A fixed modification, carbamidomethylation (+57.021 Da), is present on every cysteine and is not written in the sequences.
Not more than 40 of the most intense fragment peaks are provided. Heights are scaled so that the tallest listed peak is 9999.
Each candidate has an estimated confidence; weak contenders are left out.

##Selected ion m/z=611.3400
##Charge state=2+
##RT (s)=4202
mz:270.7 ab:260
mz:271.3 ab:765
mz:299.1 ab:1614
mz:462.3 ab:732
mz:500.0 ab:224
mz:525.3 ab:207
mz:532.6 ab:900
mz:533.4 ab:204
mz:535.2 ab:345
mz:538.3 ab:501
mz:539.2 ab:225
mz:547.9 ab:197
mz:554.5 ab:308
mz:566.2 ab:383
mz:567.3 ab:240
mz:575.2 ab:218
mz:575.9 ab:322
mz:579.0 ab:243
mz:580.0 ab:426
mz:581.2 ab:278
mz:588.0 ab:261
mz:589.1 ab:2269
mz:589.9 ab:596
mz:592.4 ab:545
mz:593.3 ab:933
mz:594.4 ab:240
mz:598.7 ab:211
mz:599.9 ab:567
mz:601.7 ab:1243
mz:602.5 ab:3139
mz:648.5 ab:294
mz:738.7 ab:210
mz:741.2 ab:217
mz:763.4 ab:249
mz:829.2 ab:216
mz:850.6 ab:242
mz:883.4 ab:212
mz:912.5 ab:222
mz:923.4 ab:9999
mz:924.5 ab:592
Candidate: unassigned

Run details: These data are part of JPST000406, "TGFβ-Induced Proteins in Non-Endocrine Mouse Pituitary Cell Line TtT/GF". The sample analysed here came from Mus musculus. Sample conditions: strain: TtT/GF; material: cultured cells; silac mix: vehicle (light) and TGFβ (heavy); fraction: fraction 24. Peptides were generated by digestion with trypsin. The spectra were recorded on LTQ Orbitrap. Fragment m/z values are accurate only to about 0.5.